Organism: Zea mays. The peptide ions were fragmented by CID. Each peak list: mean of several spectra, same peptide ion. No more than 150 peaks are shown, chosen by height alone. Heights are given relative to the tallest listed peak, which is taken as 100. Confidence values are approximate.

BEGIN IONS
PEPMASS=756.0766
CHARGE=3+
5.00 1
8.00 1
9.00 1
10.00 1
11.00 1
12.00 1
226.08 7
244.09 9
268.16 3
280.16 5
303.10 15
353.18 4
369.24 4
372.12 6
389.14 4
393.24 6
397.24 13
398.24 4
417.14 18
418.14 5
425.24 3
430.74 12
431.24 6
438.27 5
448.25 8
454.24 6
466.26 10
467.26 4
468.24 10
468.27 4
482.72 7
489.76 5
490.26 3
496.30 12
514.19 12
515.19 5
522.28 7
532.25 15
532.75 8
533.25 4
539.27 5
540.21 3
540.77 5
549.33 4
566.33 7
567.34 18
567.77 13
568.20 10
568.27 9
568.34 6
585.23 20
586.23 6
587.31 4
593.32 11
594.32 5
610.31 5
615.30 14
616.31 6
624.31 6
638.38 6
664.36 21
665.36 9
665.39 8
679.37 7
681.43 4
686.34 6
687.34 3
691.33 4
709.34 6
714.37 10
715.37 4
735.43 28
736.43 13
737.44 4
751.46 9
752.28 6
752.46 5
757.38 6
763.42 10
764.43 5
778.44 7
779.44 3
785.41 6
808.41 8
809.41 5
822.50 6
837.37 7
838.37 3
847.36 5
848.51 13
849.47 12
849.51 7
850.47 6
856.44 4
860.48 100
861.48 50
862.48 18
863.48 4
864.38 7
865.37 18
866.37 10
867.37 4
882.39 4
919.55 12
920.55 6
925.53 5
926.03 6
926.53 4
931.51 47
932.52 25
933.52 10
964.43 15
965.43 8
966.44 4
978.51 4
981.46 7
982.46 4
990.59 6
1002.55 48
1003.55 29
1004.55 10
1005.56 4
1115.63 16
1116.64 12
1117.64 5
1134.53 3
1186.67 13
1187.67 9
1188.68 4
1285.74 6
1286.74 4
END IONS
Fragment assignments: 393.24 y3; 522.28 y4; 593.32 y5; 664.36 y6; 763.42 y7; 860.48 y8; 430.74 y8++; 931.51 y9; 466.26 y9++; 1002.55 y10; 1115.63 y11; 1186.67 y12; 1285.74 y13; 925.53 y19++; 303.10 b2; 417.14 b3; 514.19 b4; 585.23 b5; 882.39 b8; 981.46 b9; 568.20 b5-NH3; 752.28 b7-NH3; 864.38 b8-H2O; 865.37 b8-NH3; 964.43 b9-NH3; 1134.53 b11-NH3; 389.14 a3; 226.08 int. EN-H2O; 244.09 int. EN; 268.16 int. APV; 353.18 int. PAPS; 397.24 int. PSIV; 468.24 int. PVAAE; 496.30 int. PSIVV; 567.34 int. PSIVVA; 615.30 int. PVAAEF; 398.24 int. PSIV 13C; 418.14 b3 13C; 431.24 y8++ 13C; 515.19 b4 13C; 586.23 b5 13C; 594.32 y5 13C; 616.31 int. PVAAEF 13C; 665.36 y6 13C; 764.43 y7 13C; 861.48 y8 13C; 862.48 y8 13C2; 863.48 y8 13C3; 866.37 b8-NH3 13C; 867.37 b8-NH3 13C2; 926.03 y19++ 13C; 926.53 y19++ 13C2; 932.52 y9 13C; 933.52 y9 13C2; 965.43 b9-NH3 13C; 966.44 b9-NH3 13C2; 982.46 b9 13C; 1003.55 y10 13C; 1004.55 y10 13C2; 1005.56 y10 13C3; 1116.64 y11 13C; 1117.64 y11 13C2; 1187.67 y12 13C; 1188.68 y12 13C2; 1286.74 y13 13C
Best match: (+42.01)-MENPAPSIVVAIAAPVAAEFVK, 99%
Chemical formula: C104H168N24O30S | Calculated mass: 2265.2079 Da | Residues whose order the peaks leave open: M1-E2, P6-I8, F20-K22